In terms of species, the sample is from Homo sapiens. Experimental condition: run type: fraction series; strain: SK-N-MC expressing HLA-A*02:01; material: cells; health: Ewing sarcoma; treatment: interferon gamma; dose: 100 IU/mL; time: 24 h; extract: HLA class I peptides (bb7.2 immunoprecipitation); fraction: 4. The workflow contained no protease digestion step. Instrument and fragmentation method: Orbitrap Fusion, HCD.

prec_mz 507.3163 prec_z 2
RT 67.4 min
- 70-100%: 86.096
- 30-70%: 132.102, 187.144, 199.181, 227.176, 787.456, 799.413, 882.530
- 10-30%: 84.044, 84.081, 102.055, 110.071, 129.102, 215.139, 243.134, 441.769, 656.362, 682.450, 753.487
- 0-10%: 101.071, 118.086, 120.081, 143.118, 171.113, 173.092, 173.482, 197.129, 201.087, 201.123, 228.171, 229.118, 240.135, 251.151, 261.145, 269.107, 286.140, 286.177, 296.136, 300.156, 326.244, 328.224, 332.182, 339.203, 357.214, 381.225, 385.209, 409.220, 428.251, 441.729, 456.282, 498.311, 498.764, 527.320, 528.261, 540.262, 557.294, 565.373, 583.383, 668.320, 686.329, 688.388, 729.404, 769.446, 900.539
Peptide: LLVKEVAEL (99%)
PTMs: none
Elemental formula: C47H84N10O14
Monoisotopic mass: 1012.6168 Da
Intensity explained: 67%
Bond coverage: 7 of 8
From protein: NEDD8-conjugating enzyme UBE2F (UBE2F, Q969M7)
Protein's organism: Homo sapiens
Observed mass: 1012.618 Da
Ion assignments: 84.044 -> E-H2O immonium, 84.081 -> K-NH3 immonium, 86.096 -> L/I immonium, 102.055 -> E immonium, 132.102 -> y1+, 143.118 -> int(VA-CO), 171.113 -> int(VA), 173.092 -> int(AE-CO), 199.181 -> a2+, 201.087 -> int(AE), 201.123 -> int(EV-CO), 227.176 -> b2+, 228.171 -> int(VK), 229.118 -> int(EV), 243.134 -> y2-H2O+, 261.145 -> y2+, 300.156 -> int(EVA), 326.244 -> b3+, 332.182 -> y3+, 339.203 -> int(VKE-H2O), 357.214 -> int(VKE), 428.251 -> int(KEVA), 441.769 -> b8++, 456.282 -> int(VKEV), 498.311 -> precursor-H2O++, 565.373 -> b5-H2O+, 583.383 -> b5+, 682.450 -> b6+, 688.388 -> y6+, 753.487 -> b7+, 769.446 -> y7-H2O+, 787.456 -> y7+, 882.530 -> b8+, 900.539 -> y8+